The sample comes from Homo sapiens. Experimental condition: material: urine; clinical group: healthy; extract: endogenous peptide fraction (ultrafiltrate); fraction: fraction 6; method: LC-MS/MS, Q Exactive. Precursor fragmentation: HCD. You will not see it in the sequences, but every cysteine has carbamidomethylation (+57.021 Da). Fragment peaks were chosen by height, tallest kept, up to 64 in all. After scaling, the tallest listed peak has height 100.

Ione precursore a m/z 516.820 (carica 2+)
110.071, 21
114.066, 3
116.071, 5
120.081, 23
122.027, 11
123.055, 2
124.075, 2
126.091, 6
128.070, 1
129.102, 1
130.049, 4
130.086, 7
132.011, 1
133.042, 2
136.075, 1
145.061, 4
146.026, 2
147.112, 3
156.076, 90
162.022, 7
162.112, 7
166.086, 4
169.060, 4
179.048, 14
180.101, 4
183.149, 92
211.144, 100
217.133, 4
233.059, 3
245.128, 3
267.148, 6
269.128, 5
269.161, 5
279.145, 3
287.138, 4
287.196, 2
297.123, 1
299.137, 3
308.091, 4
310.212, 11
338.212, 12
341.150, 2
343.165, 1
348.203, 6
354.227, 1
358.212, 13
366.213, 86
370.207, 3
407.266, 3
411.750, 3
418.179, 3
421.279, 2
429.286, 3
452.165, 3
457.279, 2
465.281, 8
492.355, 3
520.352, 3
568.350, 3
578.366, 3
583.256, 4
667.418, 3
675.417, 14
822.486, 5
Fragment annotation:
- y1, 156.076
- y2, 269.161
- y3, 366.213
- y4, 465.281
- y5, 578.366
- y6, 675.417
- y6++, 338.212
- y7, 822.486
- y7++, 411.750
- b2, 211.144
- b3, 358.212
- b5, 568.350
- b6, 667.418
- y3-H2O, 348.203
- a2, 183.149
- internal-FP-CO, 217.133
- internal-FP, 245.128
- internal-PLV, 310.212
- internal-PLVP, 407.266
- internal-FPLV, 457.279
- internal-PLVPL, 520.352
- H immonium, 110.071
- F immonium, 120.081
Best match: PLFPLVPLH - 90%
Mods: none
Matched intensity: 77%
Observed mass: 1031.625 Da